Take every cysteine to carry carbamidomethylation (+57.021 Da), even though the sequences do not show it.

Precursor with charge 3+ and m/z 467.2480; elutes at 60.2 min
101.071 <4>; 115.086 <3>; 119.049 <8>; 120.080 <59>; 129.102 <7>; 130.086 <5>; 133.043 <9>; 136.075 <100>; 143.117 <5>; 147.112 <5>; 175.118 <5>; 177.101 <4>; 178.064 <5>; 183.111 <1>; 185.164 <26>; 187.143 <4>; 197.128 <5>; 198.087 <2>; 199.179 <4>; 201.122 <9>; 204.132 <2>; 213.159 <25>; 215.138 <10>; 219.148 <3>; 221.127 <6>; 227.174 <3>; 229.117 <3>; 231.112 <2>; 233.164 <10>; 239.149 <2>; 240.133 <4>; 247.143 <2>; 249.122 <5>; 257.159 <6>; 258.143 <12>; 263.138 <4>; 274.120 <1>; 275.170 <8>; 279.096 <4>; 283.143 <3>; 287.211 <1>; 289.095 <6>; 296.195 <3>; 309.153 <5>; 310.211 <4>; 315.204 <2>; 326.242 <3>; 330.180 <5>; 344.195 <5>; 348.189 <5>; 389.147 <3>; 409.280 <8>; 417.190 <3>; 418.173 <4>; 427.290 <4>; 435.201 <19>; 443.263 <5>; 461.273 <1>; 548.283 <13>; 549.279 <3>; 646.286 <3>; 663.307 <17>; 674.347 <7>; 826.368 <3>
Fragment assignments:
147.112  y1
275.170  y2
435.201  y3
548.283  y4
663.307  y5
826.368  y6
213.159  b2
326.242  b3
427.290  b4
129.102  y1-18
130.086  y1-17
257.159  y2-18
258.143  y2-17
417.190  y3-18
418.173  y3-17
646.286  y5-17
409.280  b4-18
185.164  a2
187.143  int(IT-28)
197.128  int(IT-18)
199.179  int(II-28)
201.122  int(DL-28)
215.138  int(IT)
221.127  int(TF-28)
227.174  int(II)
229.117  int(DL)
231.112  int(TF-18)
249.122  int(TF)
274.120  int(LC)
279.096  int(YD)
289.095  int(CQ)
389.147  int(DLC)
101.071  imm Q
120.080  imm F
133.043  imm C(cam)
136.075  imm Y
Best candidate: VIITFYDLCQK, high
PTMs: only the fixed ones | Elemental formula: C65H102N14O18S | Monoisotopic mass: 1398.7217 Da | Intensity explained: 79% | Cleavages seen: 9 of 10 | Organism: Phaeodactylum tricornutum | Observed mass: 1398.722 Da

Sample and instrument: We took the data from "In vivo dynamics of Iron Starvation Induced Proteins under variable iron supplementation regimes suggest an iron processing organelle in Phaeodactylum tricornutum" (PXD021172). The sample under study is from Phaeodactylum tricornutum. Recorded for this sample: material: cells. Peptides were generated by digestion with trypsin. Recorded on Q Exactive Plus.